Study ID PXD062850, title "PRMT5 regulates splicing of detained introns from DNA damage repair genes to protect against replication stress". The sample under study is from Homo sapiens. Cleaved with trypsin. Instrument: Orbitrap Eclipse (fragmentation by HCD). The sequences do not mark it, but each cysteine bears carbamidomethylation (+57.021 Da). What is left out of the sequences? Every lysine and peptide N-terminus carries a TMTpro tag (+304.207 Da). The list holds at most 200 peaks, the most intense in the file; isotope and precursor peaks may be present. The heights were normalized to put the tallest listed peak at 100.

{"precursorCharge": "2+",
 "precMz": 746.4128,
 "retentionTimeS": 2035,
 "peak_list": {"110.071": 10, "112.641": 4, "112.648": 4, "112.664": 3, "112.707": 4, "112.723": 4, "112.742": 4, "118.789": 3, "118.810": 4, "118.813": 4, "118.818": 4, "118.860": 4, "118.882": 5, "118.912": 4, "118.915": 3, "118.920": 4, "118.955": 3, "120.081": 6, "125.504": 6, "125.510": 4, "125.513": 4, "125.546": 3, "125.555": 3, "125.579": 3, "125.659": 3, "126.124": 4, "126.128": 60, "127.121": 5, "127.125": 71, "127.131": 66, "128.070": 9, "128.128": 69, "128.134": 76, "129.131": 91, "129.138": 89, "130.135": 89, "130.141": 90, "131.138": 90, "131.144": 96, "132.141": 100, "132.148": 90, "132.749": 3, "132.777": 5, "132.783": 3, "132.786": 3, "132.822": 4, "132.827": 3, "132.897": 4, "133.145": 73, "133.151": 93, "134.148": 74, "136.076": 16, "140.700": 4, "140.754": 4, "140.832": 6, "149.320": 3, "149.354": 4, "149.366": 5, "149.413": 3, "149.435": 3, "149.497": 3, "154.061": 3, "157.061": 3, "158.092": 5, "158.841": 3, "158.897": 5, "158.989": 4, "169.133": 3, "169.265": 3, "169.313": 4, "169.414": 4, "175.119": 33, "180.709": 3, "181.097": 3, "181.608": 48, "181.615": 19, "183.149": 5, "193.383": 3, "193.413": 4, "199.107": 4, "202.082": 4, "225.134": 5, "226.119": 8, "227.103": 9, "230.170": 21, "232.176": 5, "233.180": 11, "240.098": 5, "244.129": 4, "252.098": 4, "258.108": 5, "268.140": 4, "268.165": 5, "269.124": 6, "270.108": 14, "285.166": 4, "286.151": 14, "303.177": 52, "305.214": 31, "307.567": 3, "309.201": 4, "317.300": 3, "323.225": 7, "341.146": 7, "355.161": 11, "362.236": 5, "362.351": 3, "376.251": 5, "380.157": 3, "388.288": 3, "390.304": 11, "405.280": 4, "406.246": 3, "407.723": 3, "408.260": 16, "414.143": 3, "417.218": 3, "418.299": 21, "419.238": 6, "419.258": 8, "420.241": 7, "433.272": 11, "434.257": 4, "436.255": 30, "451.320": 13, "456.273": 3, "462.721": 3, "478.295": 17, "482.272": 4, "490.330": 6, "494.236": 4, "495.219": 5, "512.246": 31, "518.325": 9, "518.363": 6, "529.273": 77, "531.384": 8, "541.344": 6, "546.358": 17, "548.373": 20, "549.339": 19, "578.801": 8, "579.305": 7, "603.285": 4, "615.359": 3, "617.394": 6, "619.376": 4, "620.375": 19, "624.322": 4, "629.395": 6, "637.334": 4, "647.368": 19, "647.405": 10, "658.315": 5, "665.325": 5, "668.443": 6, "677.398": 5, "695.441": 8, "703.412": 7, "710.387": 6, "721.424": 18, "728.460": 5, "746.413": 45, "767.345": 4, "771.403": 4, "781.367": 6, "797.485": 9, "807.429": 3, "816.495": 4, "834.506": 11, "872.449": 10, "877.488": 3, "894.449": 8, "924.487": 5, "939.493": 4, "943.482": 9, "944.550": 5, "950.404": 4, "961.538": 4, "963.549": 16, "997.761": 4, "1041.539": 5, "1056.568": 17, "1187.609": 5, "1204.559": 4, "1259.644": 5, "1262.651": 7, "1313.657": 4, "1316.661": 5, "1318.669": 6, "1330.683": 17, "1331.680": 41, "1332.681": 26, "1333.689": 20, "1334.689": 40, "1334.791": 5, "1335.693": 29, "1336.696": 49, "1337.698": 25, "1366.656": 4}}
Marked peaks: y(1) +R at 175.119, y(2) +Q at 303.177, y(4) +PE at 529.273, y(5) +E at 658.315, y(6) +L at 771.403, y(7) +T at 872.449, y(8) +A at 943.482, y(9) +L at 1056.568, b(1) +M at 436.255, b(2) +L at 549.339, b(3) +A at 620.375, b(4) +T at 721.424, b(5) +L at 834.506, b(6) +E at 963.549, y(1)-NH3 at 158.092, y(2)-H2O at 285.166, y(2)-NH3 at 286.151, y(4)-NH3 at 512.246, b(4)-H2O at 703.412, b(5)-H2O at 816.495, a(1) at 408.260, prec^2+ at 746.413, internal PEQ at 355.161, cleaved tag at 305.214, tag reporter at 126.124, tag reporter at 126.128, tag reporter at 127.121, tag reporter at 127.125, tag reporter at 127.131, tag reporter at 128.128, tag reporter at 128.134, tag reporter at 129.131, tag reporter at 129.138, tag reporter at 130.135, tag reporter at 130.141, tag reporter at 131.138, tag reporter at 131.144, tag reporter at 132.141, tag reporter at 132.148, tag reporter at 133.145, tag reporter at 133.151, tag reporter at 134.148
Shortlist:
1. MLATLEPEQR - confident
Chemical formula: C58[13C]7H111N15[15N]2O20S
Error: +1.5 ppm
Explained intensity: 62%
Source protein: Delta-1-pyrroline-5-carboxylate synthase (ALDH18A1, P54886)
Species: Homo sapiens
Precursor neutral mass: 1490.811 Da